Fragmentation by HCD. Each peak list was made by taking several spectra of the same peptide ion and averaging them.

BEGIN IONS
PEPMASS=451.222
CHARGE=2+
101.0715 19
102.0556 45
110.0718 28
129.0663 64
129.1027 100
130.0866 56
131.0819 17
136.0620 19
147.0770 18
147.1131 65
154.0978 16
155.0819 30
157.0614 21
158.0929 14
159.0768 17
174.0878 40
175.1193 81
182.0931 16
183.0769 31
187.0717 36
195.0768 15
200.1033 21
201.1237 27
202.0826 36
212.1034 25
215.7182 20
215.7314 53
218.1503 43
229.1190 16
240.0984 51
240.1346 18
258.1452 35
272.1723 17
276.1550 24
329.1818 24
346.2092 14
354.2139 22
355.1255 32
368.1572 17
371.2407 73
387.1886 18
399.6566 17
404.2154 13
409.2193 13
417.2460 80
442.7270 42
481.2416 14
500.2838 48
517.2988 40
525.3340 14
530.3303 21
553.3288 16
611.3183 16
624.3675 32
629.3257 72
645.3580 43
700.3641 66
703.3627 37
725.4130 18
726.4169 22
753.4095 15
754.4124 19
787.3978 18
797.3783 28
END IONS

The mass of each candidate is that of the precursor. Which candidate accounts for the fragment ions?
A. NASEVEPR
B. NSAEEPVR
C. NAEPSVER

B = NSAEEPVR. b and y ions matched to peaks: 5 for A, 7 for B and 2 for C.

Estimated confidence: very strong
Matched peaks:
102.0556 → imm. E
158.0929 → y1-NH3
174.0878 → a2
175.1193 → y1
202.0826 → b2
354.2139 → y3-NH3
371.2407 → y3
500.2838 → y4
611.3183 → y5-H2O
629.3257 → y5
700.3641 → y6
787.3978 → y7